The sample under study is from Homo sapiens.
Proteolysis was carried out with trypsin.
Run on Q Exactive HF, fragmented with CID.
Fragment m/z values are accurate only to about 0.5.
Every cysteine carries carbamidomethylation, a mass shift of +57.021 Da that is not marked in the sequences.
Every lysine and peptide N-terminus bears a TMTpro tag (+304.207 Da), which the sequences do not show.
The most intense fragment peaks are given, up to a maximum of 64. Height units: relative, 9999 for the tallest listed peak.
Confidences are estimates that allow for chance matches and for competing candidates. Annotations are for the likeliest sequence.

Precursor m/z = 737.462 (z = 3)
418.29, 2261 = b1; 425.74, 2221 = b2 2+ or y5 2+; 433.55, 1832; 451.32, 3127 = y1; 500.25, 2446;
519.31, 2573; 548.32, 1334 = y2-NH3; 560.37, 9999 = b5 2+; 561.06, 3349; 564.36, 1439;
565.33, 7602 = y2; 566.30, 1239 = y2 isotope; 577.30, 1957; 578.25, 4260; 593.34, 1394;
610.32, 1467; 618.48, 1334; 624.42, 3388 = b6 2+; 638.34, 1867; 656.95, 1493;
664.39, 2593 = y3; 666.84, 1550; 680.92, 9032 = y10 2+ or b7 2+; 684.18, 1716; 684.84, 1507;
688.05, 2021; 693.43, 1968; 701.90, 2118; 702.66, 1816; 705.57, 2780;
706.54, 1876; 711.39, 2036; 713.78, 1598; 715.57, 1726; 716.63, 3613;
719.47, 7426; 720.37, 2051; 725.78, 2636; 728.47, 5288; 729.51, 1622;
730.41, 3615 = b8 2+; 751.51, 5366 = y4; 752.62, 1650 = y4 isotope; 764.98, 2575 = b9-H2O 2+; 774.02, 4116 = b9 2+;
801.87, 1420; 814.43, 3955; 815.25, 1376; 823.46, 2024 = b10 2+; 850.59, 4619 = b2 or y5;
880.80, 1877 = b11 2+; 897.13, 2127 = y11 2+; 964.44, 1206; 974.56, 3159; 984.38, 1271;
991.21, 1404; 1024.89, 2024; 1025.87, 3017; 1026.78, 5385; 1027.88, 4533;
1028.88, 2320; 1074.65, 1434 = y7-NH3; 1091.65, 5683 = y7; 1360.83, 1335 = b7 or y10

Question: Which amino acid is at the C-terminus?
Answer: Lysine, written K.

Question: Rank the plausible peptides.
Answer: LKPGDQLVSVNK
Confidence in the match: 0.99
Other contenders: none close

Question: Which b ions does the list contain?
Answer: b1, b5, b6, b8, b9, b10 and b11.